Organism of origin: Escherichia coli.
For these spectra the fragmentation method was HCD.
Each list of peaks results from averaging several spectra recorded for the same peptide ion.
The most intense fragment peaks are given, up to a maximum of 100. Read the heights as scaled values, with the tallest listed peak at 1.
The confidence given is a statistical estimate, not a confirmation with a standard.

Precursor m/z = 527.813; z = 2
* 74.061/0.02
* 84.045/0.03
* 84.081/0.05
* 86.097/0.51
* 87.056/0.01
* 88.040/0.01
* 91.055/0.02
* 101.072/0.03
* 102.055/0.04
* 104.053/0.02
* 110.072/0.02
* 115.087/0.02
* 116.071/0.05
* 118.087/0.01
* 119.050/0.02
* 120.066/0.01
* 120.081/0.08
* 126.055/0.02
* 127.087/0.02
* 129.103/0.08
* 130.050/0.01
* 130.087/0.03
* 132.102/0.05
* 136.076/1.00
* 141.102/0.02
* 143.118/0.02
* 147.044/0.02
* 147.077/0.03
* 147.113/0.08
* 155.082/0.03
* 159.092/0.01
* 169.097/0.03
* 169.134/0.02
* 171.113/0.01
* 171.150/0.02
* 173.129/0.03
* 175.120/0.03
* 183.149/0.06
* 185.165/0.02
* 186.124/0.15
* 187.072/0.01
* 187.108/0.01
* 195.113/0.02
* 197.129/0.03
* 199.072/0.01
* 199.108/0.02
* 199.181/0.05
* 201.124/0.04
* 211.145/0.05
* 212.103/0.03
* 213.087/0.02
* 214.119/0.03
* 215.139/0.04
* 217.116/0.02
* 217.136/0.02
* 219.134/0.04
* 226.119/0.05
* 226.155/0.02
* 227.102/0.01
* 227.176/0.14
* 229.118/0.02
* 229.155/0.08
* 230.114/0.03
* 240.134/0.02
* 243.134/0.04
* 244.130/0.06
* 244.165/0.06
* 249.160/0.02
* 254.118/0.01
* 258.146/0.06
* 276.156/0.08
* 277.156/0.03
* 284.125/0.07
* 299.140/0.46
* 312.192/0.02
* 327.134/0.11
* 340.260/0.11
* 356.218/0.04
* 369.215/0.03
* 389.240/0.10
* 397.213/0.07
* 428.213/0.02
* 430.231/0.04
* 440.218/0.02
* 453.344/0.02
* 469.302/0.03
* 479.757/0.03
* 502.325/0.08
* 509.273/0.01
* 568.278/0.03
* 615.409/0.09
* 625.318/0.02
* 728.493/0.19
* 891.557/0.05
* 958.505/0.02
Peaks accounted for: 147.113 [y1 +K], 276.156 [y2 +E], 389.240 [y3 +L], 502.325 [y4 +L], 615.409 [y5 +L], 728.493 [y6 +L], 891.557 [y7 +Y], 327.134 [b2 +YY], 440.218 [b3 +L], 129.103 [y1-H2O], 130.087 [y1-NH3], 258.146 [y2-H2O], 299.140 [a2], 199.181 [internal-LL-CO], 215.139 [internal-LE-CO], 227.176 [internal-LL], 243.134 [internal-LE], 249.160 [internal-YL-CO], 277.156 [internal-YL], 340.260 [internal-LLL], 356.218 [internal-LLE], 453.344 [internal-LLLL], 469.302 [internal-LLLE], 84.045 [E-H2O immonium], 84.081 [K-NH3 immonium], 86.097 [L/I immonium], 102.055 [E immonium], 136.076 [Y immonium]
Ranked matches: {"YYLLLLEK": 0.99}
Modified residues: none; Calculated monoisotopic mass: 1053.6110 Da; Share of listed intensity explained: 64%; Order not fixed by the main ion series: none